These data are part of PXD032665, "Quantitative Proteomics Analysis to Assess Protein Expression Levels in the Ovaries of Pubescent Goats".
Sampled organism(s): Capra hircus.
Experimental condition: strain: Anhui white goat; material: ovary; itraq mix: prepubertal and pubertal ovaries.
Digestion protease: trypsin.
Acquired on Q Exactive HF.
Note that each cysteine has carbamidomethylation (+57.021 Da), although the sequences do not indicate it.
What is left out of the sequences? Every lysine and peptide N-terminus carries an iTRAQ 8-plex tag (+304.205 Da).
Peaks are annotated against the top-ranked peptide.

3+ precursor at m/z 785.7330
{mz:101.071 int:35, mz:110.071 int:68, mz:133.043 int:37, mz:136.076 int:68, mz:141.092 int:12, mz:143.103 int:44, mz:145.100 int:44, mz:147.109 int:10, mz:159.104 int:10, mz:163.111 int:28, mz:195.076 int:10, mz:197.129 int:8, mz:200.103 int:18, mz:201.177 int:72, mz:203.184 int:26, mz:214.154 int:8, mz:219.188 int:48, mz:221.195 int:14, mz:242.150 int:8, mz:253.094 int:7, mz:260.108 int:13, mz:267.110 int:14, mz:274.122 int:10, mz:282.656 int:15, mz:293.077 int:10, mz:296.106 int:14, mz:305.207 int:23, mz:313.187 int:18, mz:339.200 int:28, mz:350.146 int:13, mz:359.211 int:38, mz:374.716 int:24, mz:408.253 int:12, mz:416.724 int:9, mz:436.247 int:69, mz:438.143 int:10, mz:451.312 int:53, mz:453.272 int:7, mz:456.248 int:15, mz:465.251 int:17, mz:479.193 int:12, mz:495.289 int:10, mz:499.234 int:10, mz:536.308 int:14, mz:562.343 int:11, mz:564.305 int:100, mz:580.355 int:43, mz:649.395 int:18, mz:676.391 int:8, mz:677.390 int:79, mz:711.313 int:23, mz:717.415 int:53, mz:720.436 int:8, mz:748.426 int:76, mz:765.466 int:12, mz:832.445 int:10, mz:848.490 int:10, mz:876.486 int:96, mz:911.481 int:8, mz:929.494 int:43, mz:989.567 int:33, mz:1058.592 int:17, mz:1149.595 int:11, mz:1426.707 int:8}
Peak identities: 451.312 y1 +K | 580.355 y2 +E | 717.415 y3 +H | 359.211 y3²⁺ | 832.445 y4 +D | 416.724 y4²⁺ | 929.494 y5 +P | 465.251 y5²⁺ | 436.247 b1 +M | 564.305 b2 +Q | 677.390 b3 +L | 748.426 b4 +A | 876.486 b5 +Q | 989.567 b6 +L | 1149.595 b7 +C | 1426.707 b9 +YN | 562.343 y2-H2O | 911.481 y5-H2O | 456.248 y5-H2O²⁺ | 408.253 a1 | 536.308 a2 | 649.395 a3 | 720.436 a4 | 848.490 a5 | 200.103 internal AQ | 214.154 internal QL-CO | 242.150 internal QL | 274.122 internal LC | 313.187 internal QLA | 350.146 internal PDH | 438.143 internal CYN | 101.071 imm. Q | 110.071 imm. H | 133.043 imm. C(cam) | 136.076 imm. Y
Best match: MQLAQLCYNPDHEK
Confidence: 99%
Modifications: only the fixed ones
Elemental formula: C88[13C]14H163N27[15N]2O30S2
Theoretical neutral mass: 2354.1972 Da
Matched intensity: 66%
Order taken from the database: Y8-N9